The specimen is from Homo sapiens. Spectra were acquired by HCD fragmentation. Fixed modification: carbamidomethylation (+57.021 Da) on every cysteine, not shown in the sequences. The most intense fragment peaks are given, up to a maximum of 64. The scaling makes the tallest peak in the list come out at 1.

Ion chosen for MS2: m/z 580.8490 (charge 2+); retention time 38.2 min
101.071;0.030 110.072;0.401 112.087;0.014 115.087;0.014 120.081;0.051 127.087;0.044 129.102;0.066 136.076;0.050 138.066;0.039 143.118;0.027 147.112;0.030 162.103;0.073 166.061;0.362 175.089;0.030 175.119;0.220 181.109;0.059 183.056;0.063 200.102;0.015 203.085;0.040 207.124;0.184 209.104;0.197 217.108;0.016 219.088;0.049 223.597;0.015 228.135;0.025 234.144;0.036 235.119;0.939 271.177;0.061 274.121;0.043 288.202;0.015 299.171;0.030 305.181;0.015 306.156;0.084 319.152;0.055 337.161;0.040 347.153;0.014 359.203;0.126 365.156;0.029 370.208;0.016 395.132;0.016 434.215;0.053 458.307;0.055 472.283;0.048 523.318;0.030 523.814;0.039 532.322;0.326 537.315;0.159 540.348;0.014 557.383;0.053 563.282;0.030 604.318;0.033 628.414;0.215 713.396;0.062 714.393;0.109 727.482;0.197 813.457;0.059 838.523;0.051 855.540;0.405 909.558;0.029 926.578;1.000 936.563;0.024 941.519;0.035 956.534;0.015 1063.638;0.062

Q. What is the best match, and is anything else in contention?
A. PHAQVAVGILR 0.99

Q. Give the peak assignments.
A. 101.071 imm(Q), 110.072 imm(H), 112.087 imm(R-NH3), 175.119 y1, 181.109 internal HA-CO, 200.102 internal AQ, 207.124 a2, 209.104 internal HA, 217.108 b2-H2O, 228.135 internal QV, 235.119 b2, 271.177 y2-NH3, 288.202 y2, 299.171 internal AQV, 306.156 b3, 337.161 internal HAQ, 370.208 internal AQVA, 434.215 b4, 458.307 y4, 523.814 y10-NH3++, 532.322 y10++, 540.348 y5-NH3, 557.383 y5, 604.318 b6, 628.414 y6, 727.482 y7, 855.540 y8, 909.558 y9-NH3, 926.578 y9, 1063.638 y10

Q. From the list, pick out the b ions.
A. b2, b3, b4 and b6.

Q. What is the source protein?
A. Glycogen debranching enzyme (AGL, P35573), residues 854 to 864.